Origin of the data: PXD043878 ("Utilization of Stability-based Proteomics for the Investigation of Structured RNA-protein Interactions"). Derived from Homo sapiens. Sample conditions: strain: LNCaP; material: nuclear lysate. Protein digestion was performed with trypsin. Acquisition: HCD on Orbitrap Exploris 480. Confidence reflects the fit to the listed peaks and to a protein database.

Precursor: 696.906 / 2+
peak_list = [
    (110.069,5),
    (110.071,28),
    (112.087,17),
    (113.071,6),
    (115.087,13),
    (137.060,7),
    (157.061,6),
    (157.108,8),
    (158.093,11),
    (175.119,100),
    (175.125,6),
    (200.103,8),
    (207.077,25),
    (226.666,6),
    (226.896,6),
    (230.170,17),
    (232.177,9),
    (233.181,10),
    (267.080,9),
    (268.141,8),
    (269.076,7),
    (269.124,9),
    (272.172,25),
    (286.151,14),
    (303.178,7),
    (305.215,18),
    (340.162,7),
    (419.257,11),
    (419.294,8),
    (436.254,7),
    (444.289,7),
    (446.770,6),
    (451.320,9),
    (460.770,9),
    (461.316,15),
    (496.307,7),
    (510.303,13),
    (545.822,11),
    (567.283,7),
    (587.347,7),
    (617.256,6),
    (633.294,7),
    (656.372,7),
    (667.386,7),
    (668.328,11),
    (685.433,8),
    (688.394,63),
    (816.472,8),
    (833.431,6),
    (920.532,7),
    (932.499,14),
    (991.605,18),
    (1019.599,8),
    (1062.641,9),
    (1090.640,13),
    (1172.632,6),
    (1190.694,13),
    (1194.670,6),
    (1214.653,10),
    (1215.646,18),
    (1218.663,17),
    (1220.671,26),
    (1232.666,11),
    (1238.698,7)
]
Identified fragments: 112.087 [imm R-NH3], 157.108 [y1-H2O], 158.093 [y1-NH3], 175.119 [y1], 286.151 [y2-NH3], 303.178 [y2], 305.215 [cleaved tag], 460.770 [b6^2], 461.316 [b1], 510.303 [b7^2], 545.822 [b8^2], 685.433 [b4-NH3], 688.394 [parent-NH3^2], 816.472 [b5-NH3], 833.431 [y8], 920.532 [b6], 932.499 [y9], 991.605 [a7], 1019.599 [b7], 1062.641 [a8], 1090.640 [b8]
Call: (tmtpro)-RVAAMSVAQR [confident, 99%]
Molecular formula: C52[13C]7H106N18[15N]2O16S
Bond coverage: 6 of 9
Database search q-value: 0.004
Neutral mass: 1391.797 Da
Order taken from the database: A3-S6